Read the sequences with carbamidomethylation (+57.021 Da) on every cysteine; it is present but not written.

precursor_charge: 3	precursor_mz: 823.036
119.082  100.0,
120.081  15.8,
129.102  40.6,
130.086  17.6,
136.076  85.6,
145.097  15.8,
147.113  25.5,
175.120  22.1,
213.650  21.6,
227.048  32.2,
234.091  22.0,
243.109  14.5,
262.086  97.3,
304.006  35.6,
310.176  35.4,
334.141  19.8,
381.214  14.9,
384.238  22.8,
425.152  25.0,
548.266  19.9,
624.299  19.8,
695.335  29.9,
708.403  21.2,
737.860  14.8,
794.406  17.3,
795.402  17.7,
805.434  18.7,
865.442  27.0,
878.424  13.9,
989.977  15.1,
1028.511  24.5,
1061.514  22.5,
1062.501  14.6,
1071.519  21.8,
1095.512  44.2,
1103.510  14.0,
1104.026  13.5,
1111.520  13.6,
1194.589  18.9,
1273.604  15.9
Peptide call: TCYTADATGHTM(ox)LYAVANEAYK (0.99)
Modified residues: oxidation on M12 | Elemental formula: C106H159N27O37S2 | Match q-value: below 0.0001 | Organism: Helicobacter cinaedi | Residues the ladder does not order: T1-C2, T4-D6, A7-L13, N18-E19
Annotated peaks: 129.102: y_1-H2O | 130.086: y_1-NH3 | 136.076: immonium Y | 147.113: y_1 | 234.091: a_2 | 262.086: b_2 | 310.176: y_2 | 381.214: y_3 | 425.152: b_3 | 624.299: y_5 | 695.335: y_6 | 794.406: y_7 | 865.442: y_8 | 878.424: y_16²⁺ | 1028.511: y_9 | 1103.510: y_20²⁺

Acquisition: Species sampled: Helicobacter cinaedi CCUG 18818 = ATCC BAA-847. Recorded for this sample: strain: ATCC BAA-847. Protein cleavage by trypsin. MS/MS acquired on Q Exactive HF.